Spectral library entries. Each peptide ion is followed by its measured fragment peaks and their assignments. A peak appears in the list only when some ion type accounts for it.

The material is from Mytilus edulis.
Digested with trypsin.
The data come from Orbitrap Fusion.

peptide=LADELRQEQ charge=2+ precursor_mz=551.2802
130.050 152 y(1)-NH3
147.077 226 y(1)
157.134 693 a(2)
185.129 289 b(2)
258.111 134 y(2)-H2O
300.156 185 b(3)
560.281 195 y(4)
673.366 355 y(5)
698.389 112 b(6)
802.406 374 y(6)
900.410 148 y(7)-NH3
917.436 999 y(7)
955.478 257 b(8)
988.472 486 y(8)
Probability: 0.99

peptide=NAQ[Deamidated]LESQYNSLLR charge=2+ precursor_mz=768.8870
158.093 220 a(2)
169.061 90 b(2)-NH3
175.120 140 y(1)
186.088 625 b(2)
243.135 74 internal Q[Deamidated]L
297.118 70 b(3)-H2O
315.132 583 b(3)
488.324 125 y(4)
557.266 70 b(5)
602.366 230 y(5)
765.427 347 y(6)
893.488 258 y(7)
980.518 999 y(8)
1109.563 820 y(9)
1222.648 659 y(10)
1333.693 101 y(11)-H2O
1351.679 179 y(11)
Probability: 0.99

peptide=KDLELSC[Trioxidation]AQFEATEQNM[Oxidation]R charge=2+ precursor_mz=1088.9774
175.119 116 y(1)
226.120 128 b(2)-H2O
244.130 231 b(2)
258.158 84 y(2)-CH4SO
322.156 156 y(2)
357.214 449 b(3)
372.200 103 y(3)-CH4SO
436.200 356 y(3)
468.249 190 b(4)-H2O
486.258 501 b(4)
500.257 111 y(4)-CH4SO
564.259 268 y(4)
581.333 139 b(5)-H2O
599.344 649 b(5)
668.366 111 b(6)-H2O
686.376 492 b(6)
693.300 342 y(5)
730.355 253 y(6)-CH4SO
794.350 431 y(6)
801.386 353 y(7)-CH4SO
837.366 103 b(7)
865.386 905 y(7)
890.396 159 b(8)-H2O
908.406 329 b(8)
930.428 377 y(8)-CH4SO
994.427 951 y(8)
1036.477 123 b(9)
1077.500 597 y(9)-CH4SO
1141.496 945 y(9)
1205.561 611 y(10)-CH4SO
1251.541 104 y(10)-H2O
1252.544 139 y(10)-NH3
1269.556 999 y(10)
1340.594 464 y(11)
1491.585 157 y(12)
Probability: 0.90

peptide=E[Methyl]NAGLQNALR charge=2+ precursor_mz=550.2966
116.071 225 a(1)
158.093 61 y(1)-NH3
175.119 296 y(1)
186.088 53 internal NA
230.114 42 a(2)
240.099 542 b(2)-H2O
241.080 29 b(2)-NH3
242.151 35 internal LQ
243.110 63 internal QN
258.110 220 b(2)
271.177 40 y(2)-NH3
288.204 122 y(2)
299.172 34 internal GLQ
311.136 205 b(3)-H2O
314.150 21 internal QNA
329.148 29 b(3)
356.192 21 internal LQN
359.242 116 y(3)
368.158 157 b(4)-H2O
369.144 99 b(4)-NH3
386.169 21 b(4)
456.261 65 y(4)-NH3
473.285 519 y(4)
541.295 60 parent-H2O 2+
584.319 263 y(5)-NH3
601.345 929 y(5)
714.429 337 y(6)
754.426 71 y(7)-NH3
771.450 999 y(7)
825.457 41 y(8)-NH3
842.487 982 y(8)
939.509 39 y(9)-NH3
956.531 113 y(9)
Probability: 0.90